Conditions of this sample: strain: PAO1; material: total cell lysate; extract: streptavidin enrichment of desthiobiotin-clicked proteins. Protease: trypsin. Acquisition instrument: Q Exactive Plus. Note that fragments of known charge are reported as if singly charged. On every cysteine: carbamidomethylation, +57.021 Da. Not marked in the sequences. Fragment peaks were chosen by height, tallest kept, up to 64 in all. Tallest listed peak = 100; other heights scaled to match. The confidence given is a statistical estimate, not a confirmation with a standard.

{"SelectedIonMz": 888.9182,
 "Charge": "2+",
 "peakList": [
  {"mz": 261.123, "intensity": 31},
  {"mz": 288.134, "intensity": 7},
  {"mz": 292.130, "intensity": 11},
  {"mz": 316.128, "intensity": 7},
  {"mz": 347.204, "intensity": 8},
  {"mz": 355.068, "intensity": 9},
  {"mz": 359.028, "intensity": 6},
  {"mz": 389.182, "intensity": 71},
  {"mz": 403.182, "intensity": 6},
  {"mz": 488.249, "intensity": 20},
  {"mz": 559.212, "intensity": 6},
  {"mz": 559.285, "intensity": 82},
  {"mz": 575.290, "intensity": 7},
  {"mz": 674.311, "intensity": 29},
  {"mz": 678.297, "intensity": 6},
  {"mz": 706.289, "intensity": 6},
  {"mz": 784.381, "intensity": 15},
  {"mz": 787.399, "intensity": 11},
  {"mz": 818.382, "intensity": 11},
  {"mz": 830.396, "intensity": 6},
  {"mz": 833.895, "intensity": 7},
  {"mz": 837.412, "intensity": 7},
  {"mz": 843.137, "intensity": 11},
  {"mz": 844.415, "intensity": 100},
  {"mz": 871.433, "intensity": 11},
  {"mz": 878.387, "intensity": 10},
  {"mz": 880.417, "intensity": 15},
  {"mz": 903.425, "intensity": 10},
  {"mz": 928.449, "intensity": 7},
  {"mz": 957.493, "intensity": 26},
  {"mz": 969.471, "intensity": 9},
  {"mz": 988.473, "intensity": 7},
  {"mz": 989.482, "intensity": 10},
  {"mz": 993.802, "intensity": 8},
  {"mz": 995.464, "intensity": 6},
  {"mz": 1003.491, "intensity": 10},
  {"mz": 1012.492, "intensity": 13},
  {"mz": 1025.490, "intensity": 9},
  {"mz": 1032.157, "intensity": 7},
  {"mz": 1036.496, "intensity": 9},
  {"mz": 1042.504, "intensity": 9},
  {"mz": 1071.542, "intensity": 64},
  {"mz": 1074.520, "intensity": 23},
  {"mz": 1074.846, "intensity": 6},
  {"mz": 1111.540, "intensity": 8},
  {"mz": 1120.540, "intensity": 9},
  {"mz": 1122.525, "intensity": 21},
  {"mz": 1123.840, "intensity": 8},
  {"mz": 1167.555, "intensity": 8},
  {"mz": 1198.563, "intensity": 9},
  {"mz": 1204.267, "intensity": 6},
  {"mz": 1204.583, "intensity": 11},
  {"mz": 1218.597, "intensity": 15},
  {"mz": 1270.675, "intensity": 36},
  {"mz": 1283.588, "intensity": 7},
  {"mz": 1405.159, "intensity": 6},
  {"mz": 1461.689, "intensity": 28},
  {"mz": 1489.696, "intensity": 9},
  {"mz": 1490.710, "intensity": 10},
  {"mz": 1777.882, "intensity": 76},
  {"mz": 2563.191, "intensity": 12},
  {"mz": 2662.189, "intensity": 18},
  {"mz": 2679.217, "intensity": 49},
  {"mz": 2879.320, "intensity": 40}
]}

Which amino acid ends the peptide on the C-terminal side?
R, that is, arginine.

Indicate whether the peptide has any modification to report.
None.

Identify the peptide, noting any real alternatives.
WEDQFNLGLDPDTAR - 0.90

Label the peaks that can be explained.
a2+ (288.134); b2+ (316.128); y3+ (347.204); b4+ (559.212); y5+ (559.285); y6+ (674.311); b5+ (706.289); y7+ (787.399); y8+ (844.415); precursor-NH3++ (880.417); y9+ (957.493); y10+ (1071.542); y11+ (1218.597); y13+ (1461.689)

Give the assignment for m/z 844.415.
The ion observed at m/z 844.415 is y8+. It represents the last 8 residues (GLDPDTAR), charge 1+.

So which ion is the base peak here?
It is y8+ at m/z 844.415: the last 8 residues (GLDPDTAR), charge 1+.